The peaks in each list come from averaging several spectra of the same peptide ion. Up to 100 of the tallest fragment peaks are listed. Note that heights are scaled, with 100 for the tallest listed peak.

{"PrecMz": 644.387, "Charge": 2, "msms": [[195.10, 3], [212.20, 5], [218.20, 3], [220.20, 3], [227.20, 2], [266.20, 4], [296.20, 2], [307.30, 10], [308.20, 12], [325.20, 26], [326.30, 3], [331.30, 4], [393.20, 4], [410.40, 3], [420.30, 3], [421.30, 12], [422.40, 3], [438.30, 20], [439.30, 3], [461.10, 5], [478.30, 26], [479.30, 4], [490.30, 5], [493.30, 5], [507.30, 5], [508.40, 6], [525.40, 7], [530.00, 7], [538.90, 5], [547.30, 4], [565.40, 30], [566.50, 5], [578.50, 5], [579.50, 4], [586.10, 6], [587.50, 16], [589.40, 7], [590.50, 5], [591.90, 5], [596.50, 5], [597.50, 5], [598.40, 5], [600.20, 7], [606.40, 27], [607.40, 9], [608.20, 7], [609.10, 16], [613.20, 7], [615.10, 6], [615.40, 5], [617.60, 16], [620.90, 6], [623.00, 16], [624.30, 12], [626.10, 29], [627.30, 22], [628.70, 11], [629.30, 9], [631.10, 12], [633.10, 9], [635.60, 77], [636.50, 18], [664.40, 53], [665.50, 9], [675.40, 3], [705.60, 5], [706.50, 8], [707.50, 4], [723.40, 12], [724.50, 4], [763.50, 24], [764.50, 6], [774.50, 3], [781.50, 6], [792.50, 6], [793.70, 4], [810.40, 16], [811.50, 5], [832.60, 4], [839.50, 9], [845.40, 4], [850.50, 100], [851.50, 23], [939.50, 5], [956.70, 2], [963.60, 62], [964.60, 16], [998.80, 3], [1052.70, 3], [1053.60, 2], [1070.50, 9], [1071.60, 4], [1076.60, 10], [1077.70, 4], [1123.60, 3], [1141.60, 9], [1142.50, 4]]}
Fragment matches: y2 +AK 218.20, y3 +L 331.30, y4 +F 478.30, y5 +S 565.40, y6 +V 664.40, y7 +V 763.50, y8 +S 850.50, y9 +L 963.60, y10 +I 1076.60, y11++ +P 587.50, b2 +NP 212.20, b3 +I 325.20, b4 +L 438.30, b5 +S 525.40, b6 +V 624.30, b7 +V 723.40, b8 +S 810.40, b10 +FL 1070.50, b11 +A 1141.60, y5-H2O 547.30, b2-NH3 195.10, b3-H2O 307.30, b3-NH3 308.20, b4-H2O 420.30, b4-NH3 421.30, b5-H2O 507.30, b6-H2O 606.40, b7-NH3 706.50, b8-H2O 792.50, b9-H2O 939.50, b10-H2O 1052.70, b11-H2O 1123.60, precursor-H2O++ 635.60, b4-NH3 iso1 422.40, b4 iso1 439.30, y4 iso1 479.30, y5 iso1 566.50, b6-H2O iso1 607.40, y6 iso1 665.50, b7-NH3 iso1 707.50, b7 iso1 724.50, y7 iso1 764.50, b8 iso1 811.50, y8 iso1 851.50, y9 iso1 964.60, b10 iso1 1071.60, y10 iso1 1077.70, b11 iso1 1142.50
Leading candidate: NPILSVVSFLAK 0.99
Modified residues: none | Molecular formula: C61H102N14O16 | Monoisotopic mass: 1286.7598 Da | Backbone bonds with an ion: 11 of 11 | From protein: SWI/SNF and RSC complexes subunit ssr1 (ssr1, O13788) | Species: Schizosaccharomyces pombe | Order not fixed by the main ion series: none

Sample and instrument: The sample material stems from Schizosaccharomyces pombe. MS/MS fragmentation: CID. MS2 resolution: low (0.5 m/z tolerance).